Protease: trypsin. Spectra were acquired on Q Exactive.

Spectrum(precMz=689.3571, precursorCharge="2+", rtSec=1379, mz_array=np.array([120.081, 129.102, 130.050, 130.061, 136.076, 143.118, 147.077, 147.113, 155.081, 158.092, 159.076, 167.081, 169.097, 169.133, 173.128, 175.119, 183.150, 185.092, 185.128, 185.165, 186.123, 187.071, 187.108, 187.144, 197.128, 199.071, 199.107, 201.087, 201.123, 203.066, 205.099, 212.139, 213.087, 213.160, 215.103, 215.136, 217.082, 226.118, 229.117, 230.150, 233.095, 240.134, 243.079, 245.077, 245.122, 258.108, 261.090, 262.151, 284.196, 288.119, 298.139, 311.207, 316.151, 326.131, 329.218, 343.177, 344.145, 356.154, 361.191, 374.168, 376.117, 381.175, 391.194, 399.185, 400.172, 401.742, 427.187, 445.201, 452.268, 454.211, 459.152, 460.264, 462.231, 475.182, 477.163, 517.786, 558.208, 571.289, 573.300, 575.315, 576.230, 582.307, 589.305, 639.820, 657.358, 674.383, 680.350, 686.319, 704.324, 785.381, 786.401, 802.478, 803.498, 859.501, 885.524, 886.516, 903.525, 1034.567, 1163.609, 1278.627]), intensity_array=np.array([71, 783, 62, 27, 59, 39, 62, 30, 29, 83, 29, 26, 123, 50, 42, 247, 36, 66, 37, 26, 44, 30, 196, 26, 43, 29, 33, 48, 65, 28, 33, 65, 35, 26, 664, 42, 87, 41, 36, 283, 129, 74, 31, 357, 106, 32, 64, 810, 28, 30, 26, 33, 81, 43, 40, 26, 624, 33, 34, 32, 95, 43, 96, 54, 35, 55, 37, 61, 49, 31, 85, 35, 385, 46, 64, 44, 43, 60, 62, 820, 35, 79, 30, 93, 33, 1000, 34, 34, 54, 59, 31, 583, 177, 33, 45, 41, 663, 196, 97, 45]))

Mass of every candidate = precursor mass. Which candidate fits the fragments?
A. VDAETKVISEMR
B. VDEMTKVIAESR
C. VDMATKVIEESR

Candidate B: VDEMTKVIAESR. How many b and y ions does each candidate match? 6 for A, 21 for B and 8 for C.

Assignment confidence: firm, 99%
Fragment matches: 158.092 y1-NH3 | 175.119 y1 | 185.128 int IA | 185.165 int VI-CO | 187.108 a2 | 199.071 int ES-H2O | 201.087 int AE | 205.099 int MT-CO | 212.139 int TK-H2O | 213.160 int VI | 215.103 b2 | 217.082 int ES | 230.150 int TK | 233.095 int MT | 243.079 int EM-H2O | 245.077 int DE | 245.122 y2-NH3 | 261.090 int EM | 262.151 y2 | 284.196 int VIA | 288.119 int AES | 311.207 int TKV-H2O | 316.151 a3 | 326.131 b3-H2O | 329.218 int TKV | 344.145 b3 | 361.191 int MTK | 374.168 y3-NH3 | 376.117 int DEM | 391.194 y3 | 401.742 y7++ | 445.201 y4-NH3 | 452.268 y8++ | 462.231 y4 | 475.182 b4 | 477.163 int DEMT | 517.786 y9++ | 573.300 y10-H2O++ | 575.315 y5 | 576.230 b5 | 582.307 y10++ | 639.820 y11++ | 657.358 y6-NH3 | 674.383 y6 | 680.350 prec-H2O++ | 686.319 b6-H2O | 704.324 b6 | 785.381 b7-H2O | 802.478 y7 | 903.525 y8 | 1034.567 y9 | 1163.609 y10 | 1278.627 y11